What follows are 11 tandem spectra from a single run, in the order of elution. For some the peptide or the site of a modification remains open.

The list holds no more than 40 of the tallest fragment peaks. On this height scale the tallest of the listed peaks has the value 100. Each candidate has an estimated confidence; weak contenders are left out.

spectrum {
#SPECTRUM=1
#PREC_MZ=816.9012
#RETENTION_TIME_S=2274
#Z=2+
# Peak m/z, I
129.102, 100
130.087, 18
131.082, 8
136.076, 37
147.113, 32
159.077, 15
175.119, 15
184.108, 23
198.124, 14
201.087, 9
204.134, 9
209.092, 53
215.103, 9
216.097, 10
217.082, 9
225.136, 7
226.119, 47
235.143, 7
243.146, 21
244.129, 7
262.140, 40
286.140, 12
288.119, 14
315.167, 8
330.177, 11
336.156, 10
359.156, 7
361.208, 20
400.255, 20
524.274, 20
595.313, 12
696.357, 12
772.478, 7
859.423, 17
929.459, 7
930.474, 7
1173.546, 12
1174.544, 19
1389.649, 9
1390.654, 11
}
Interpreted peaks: 129.102 is y1-H2O | 130.087 is y1-NH3 | 136.076 is imm Y | 147.113 is y1 | 215.103 is internal-VD | 216.097 is internal-SQ | 217.082 is internal-SE | 225.136 is b2-H2O | 226.119 is b2-NH3 | 243.146 is b2 | 244.129 is y2-H2O | 262.140 is y2 | 315.167 is internal-SQV | 330.177 is b3 | 336.156 is internal-YTA | 361.208 is y3 | 524.274 is y4 | 595.313 is y5 | 696.357 is y6 | 859.423 is y7 | 1389.649 is y12 | 1390.654 is y12 isotope
Candidate peptides:
* NKSESQVYTAYVDK with an M+1 precursor	firm

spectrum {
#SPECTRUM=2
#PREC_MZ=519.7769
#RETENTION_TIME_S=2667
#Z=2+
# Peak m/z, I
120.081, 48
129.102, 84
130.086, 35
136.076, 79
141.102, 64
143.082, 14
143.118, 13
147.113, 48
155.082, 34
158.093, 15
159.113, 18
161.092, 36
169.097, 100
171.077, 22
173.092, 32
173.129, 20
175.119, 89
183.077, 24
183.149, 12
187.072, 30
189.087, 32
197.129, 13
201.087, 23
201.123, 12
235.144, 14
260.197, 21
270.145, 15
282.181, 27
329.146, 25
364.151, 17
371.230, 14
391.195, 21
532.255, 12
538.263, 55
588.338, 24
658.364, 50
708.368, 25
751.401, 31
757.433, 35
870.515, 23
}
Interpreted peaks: 129.102 is y1-H2O | 130.086 is y1-NH3 | 136.076 is imm Y | 147.113 is y1 | 161.092 is a2 | 171.077 is b2-H2O | 189.087 is b2 | 260.197 is y2 | 270.145 is b3-H2O | 329.146 is internal-GE[Methyl]Q | 364.151 is internal-YGE[Methyl] | 371.230 is y3-NH3 | 588.338 is y5 | 751.401 is y6
Candidate peptides:
* TSVYGE[Methyl]QLK	good

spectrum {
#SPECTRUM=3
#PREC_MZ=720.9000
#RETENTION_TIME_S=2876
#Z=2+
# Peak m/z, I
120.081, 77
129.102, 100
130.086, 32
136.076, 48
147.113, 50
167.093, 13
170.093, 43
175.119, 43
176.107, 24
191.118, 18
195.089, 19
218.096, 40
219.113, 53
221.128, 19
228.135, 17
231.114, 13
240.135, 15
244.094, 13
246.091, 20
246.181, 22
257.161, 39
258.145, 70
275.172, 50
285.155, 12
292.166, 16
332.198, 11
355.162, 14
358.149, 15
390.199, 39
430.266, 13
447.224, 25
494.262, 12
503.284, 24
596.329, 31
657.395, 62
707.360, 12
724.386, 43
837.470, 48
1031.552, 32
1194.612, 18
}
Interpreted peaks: 120.081 is imm F | 129.102 is y1-H2O | 130.086 is y1-NH3 | 136.076 is imm Y | 147.113 is y1 | 221.128 is a2 | 231.114 is b2-H2O | 246.181 is y2 | 285.155 is internal-NAV | 596.329 is y10++ | 1194.612 is b10
Candidate peptides:
* FTQNAVYKIEVK with an M+1 precursor	tentative

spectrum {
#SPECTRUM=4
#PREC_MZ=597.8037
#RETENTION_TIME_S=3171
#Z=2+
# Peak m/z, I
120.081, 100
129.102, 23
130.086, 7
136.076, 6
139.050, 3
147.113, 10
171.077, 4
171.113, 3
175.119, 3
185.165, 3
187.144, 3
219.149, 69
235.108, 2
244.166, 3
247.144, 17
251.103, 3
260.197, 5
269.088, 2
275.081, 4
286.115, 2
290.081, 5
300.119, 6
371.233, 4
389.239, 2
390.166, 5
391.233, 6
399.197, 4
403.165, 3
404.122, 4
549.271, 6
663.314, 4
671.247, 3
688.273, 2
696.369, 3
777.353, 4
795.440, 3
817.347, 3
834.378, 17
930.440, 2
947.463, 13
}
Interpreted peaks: 120.081 is imm F | 129.102 is y1-H2O | 130.086 is y1-NH3 | 147.113 is y1 | 171.113 is internal-LG | 219.149 is a2 | 247.144 is b2 | 260.197 is y2 | 275.081 is internal-NC[Carbamidomethyl] | 286.115 is internal-GNN | 290.081 is internal-C[Carbamidomethyl]E | 371.233 is y3-H2O | 389.239 is y3 | 399.197 is internal-LGNN | 403.165 is internal-C[Carbamidomethyl]EL | 404.122 is internal-NC[Carbamidomethyl]E | 549.271 is y4 | 663.314 is y5 | 777.353 is y6 | 817.347 is y7-NH3 | 834.378 is y7 | 930.440 is y8-NH3 | 947.463 is y8
Candidate peptides:
* FVLGNNC[Carbamidomethyl]ELK with an M+1 precursor	firm

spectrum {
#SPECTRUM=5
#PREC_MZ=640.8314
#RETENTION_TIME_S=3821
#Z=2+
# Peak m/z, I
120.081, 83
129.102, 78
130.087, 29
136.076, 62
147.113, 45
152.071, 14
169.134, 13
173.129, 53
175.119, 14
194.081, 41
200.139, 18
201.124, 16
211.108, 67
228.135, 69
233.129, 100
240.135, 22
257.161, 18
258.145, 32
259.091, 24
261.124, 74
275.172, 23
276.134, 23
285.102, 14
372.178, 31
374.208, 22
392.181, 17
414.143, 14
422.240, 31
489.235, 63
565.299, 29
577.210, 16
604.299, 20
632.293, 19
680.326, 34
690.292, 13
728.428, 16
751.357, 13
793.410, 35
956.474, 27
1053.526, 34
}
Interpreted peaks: 120.081 is imm F | 129.102 is y1-H2O | 130.087 is y1-NH3 | 136.076 is imm Y | 147.113 is y1 | 200.139 is a2 | 211.108 is b2-NH3 | 228.135 is b2 | 233.129 is internal-PY-CO | 257.161 is y2-H2O | 258.145 is y2-NH3 | 259.091 is internal-DE[Methyl] | 261.124 is internal-PY | 275.172 is y2 | 276.134 is internal-FQ | 372.178 is internal-LDE[Methyl] | 374.208 is internal-PYL | 392.181 is internal-YLD | 422.240 is y3 | 489.235 is internal-PYLD | 565.299 is y4 | 632.293 is internal-PYLDE[Methyl] | 680.326 is y5 | 793.410 is y6 | 956.474 is y7 | 1053.526 is y8
Candidate peptides:
* VQPYLDE[Methyl]FQK	good

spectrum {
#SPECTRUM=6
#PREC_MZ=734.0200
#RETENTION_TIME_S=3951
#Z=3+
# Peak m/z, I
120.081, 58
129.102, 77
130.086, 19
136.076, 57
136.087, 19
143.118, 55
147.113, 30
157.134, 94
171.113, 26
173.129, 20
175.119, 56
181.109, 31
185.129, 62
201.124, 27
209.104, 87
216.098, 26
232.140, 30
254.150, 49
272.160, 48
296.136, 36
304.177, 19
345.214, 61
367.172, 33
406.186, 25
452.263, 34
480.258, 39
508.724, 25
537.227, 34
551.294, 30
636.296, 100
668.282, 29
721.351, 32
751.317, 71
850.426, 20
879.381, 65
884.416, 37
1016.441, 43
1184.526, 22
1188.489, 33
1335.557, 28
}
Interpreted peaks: 120.081 is imm F | 157.134 is a2 | 173.129 is internal-LS-CO | 175.119 is y1 | 181.109 is internal-AH-CO | 185.129 is b2 | 201.124 is internal-LS | 209.104 is internal-AH | 254.150 is b3-H2O | 272.160 is b3 | 296.136 is internal-SAH | 367.172 is internal-SAHA | 406.186 is y3 | 452.263 is a5 | 480.258 is b5 | 508.724 is y8++ | 537.227 is y4 | 551.294 is b6 | 636.296 is y5 | 668.282 is y11++ | 751.317 is y6 | 879.381 is y7 | 1016.441 is y8 | 1188.489 is y10 | 1335.557 is y11
Candidate peptides:
* ALSAHALSIFGDHQDVMAC[Carbamidomethyl]R with an M+1 precursor	firm

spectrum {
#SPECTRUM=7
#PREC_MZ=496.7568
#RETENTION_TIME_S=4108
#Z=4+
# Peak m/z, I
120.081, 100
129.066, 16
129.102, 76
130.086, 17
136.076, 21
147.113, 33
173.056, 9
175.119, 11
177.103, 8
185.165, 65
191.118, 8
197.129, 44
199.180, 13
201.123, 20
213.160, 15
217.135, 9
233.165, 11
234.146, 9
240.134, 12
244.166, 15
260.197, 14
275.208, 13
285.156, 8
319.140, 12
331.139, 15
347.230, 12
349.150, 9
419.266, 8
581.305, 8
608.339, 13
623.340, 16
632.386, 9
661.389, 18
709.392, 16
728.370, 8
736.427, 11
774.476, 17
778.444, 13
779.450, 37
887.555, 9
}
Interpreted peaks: 120.081 is imm F | 129.102 is y1-H2O | 130.086 is y1-NH3 | 136.076 is imm Y | 147.113 is y1 | 173.056 is b2 | 275.208 is y2 | 608.339 is y5 | 709.392 is y6
Candidate peptides:
* N[Deamidated]GNKYEQVLDITGFEKK	good

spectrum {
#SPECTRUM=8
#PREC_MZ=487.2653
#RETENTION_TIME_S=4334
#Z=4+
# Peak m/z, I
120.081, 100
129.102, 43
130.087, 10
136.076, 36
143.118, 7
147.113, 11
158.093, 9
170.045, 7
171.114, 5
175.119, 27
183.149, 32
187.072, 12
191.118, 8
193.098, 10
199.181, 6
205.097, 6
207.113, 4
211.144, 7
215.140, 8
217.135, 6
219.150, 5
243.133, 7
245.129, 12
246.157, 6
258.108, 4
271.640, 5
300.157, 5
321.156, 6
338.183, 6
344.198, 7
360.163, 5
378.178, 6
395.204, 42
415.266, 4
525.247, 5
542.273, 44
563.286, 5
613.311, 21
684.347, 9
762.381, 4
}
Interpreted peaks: 120.081 is imm F | 136.076 is imm Y | 143.118 is internal-GL-CO | 158.093 is y1-NH3 | 171.114 is internal-GL | 175.119 is y1 | 187.072 is internal-GE | 205.097 is internal-FG | 217.135 is internal-PF-CO | 245.129 is internal-PF | 258.108 is internal-GEA | 271.640 is y4++ | 300.157 is internal-LGE | 321.156 is y2-NH3 | 338.183 is y2 | 344.198 is internal-PFV | 378.178 is y3-NH3 | 395.204 is y3 | 415.266 is b4 | 525.247 is y4-NH3 | 542.273 is y4 | 613.311 is y5 | 684.347 is y6
Candidate peptides:
* KASKPFVFGLGEAAFGYR with an M+1 precursor	good

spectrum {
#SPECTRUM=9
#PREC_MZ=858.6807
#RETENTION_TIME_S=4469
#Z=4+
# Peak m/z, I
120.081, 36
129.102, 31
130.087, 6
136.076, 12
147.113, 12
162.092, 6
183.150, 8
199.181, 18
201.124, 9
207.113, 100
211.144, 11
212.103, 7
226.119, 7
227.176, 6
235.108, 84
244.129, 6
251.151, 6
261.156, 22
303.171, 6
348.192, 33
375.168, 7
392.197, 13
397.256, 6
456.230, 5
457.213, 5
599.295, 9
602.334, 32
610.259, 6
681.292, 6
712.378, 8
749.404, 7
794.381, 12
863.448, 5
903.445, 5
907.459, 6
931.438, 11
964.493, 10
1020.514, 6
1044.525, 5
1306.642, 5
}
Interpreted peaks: 120.081 is imm F | 129.102 is y1-H2O | 130.087 is y1-NH3 | 136.076 is imm Y | 147.113 is y1 | 183.150 is internal-PL-CO | 199.181 is internal-LI-CO | 201.124 is internal-IS | 207.113 is a2 | 211.144 is internal-PL | 212.103 is internal-PN | 227.176 is internal-LI | 235.108 is b2 | 244.129 is y2-NH3 | 251.151 is internal-LH | 261.156 is y2 | 348.192 is b3 | 375.168 is y3-NH3 | 392.197 is y3 | 456.230 is internal-PLMN | 602.334 is y5 | 749.404 is y6 | 863.448 is y7 | 964.493 is y8 | 1306.642 is y11
Candidate peptides:
* SFLISADQAHALHPNYTEKNDITNFPLMNK with an M+2 precursor	good

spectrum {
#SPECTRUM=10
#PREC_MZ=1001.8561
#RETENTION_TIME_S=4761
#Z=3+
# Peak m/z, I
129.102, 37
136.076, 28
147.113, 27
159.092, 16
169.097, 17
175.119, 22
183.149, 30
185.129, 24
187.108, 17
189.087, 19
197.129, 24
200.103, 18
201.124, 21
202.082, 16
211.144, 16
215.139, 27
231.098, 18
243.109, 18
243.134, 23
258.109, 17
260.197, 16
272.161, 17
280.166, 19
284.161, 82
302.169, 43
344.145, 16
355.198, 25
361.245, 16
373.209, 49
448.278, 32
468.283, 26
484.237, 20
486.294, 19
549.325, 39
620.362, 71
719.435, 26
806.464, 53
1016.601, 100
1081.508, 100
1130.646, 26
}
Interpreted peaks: 129.102 is y1-H2O | 147.113 is y1 | 159.092 is imm W | 169.097 is internal-SV-H2O | 183.149 is internal-PL-CO | 185.129 is internal-LA | 187.108 is internal-SV | 189.087 is b2 | 197.129 is internal-TI-H2O | 200.103 is internal-AQ | 201.124 is internal-SL | 202.082 is internal-NS | 211.144 is internal-PL | 215.139 is internal-TI | 243.109 is internal-QN | 243.134 is internal-LE | 258.109 is internal-EQ | 260.197 is y2 | 272.161 is internal-SLA | 284.161 is b3-H2O | 302.169 is b3 | 344.145 is internal-DVE | 355.198 is b4-H2O | 361.245 is y3 | 373.209 is b4 | 448.278 is y4 | 468.283 is b5-H2O | 486.294 is b5 | 549.325 is y5 | 620.362 is y6 | 719.435 is y7 | 806.464 is y8 | 1016.601 is y10 | 1130.646 is y11
Candidate peptides:
* TSLALEQWDVELNSSAQNPLSVATSTIK with an M+1 precursor	good

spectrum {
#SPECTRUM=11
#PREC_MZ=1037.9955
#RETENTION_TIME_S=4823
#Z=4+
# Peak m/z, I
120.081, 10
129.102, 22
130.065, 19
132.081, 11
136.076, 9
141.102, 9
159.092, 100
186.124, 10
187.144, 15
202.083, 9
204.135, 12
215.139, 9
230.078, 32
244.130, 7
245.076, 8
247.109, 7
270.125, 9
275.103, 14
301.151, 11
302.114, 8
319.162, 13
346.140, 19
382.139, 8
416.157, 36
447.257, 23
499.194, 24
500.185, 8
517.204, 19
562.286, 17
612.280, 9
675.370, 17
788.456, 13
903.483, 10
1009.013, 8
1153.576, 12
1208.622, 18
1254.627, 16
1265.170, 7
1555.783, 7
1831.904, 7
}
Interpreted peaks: 120.081 is imm F | 129.102 is y1-H2O | 136.076 is imm Y | 159.092 is imm W | 186.124 is y2-H2O | 187.144 is internal-TL-CO | 202.083 is a2 | 204.135 is y2 | 215.139 is internal-TL | 230.078 is b2 | 244.130 is internal-DK | 245.076 is internal-DE | 301.151 is y3-H2O | 302.114 is internal-DW | 319.162 is y3 | 416.157 is b3 | 447.257 is y4 | 499.194 is b4-H2O | 517.204 is b4 | 562.286 is y5 | 612.280 is b5-H2O | 675.370 is y6 | 788.456 is y7 | 903.483 is y8 | 1009.013 is y18++ | 1153.576 is y10 | 1208.622 is y23++ | 1254.627 is y11 | 1265.170 is y24++ | 1555.783 is y14 | 1831.904 is y16
Candidate peptides:
* NDWTLWDDDEESLIGTAAVGKFESTLTSYDILDKDGK with an M+1 precursor	good

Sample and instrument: The sample under study is from Treponema denticola ATCC 35405. Recorded for this sample: strain: ATCC 35405. The peptides come from proteins digested with trypsin. Acquisition details: instrument Q Exactive, fragmentation HCD.